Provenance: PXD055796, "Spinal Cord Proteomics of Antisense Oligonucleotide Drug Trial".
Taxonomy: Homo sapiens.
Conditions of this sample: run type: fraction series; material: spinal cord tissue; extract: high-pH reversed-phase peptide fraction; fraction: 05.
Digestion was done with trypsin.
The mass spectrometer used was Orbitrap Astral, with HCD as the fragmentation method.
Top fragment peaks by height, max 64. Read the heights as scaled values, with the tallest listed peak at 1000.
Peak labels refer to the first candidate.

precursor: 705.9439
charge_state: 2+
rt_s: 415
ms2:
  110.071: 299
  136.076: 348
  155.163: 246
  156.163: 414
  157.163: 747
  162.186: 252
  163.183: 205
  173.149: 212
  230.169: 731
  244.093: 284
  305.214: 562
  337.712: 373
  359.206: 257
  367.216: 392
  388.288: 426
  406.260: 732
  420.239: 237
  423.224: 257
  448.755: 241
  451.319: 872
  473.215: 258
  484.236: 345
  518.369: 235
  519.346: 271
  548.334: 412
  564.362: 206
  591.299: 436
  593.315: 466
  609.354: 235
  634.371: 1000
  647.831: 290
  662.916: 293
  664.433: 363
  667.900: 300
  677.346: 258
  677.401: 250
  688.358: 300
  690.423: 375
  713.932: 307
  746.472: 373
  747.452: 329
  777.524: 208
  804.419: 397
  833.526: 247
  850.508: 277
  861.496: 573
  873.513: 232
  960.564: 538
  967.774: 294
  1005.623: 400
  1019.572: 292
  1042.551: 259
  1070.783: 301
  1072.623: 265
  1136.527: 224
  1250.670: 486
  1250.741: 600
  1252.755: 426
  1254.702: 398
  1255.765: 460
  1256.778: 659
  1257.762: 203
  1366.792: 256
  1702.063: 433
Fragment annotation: [(451.319, "y1 +K(tmtpro)"), (664.433, "y3 +NV"), (1005.623, "y6 +LDI"), (406.260, "b1 +(tmtpro)-T"), (519.346, "b2 +L"), (634.371, "b3 +D"), (747.452, "b4 +I"), (861.496, "b5 +N"), (960.564, "b6 +V"), (305.214, "cleaved tag")]
Best candidate: (tmtpro)-TLDINVK(tmtpro)
Confidence: firm
Mods: a TMTpro tag on the N-terminus and a TMTpro tag on K7 | Intensity explained: 24% | Bond coverage: 6 of 6 | Precursor neutral mass: 1409.873 Da | Stretches of unproven order: none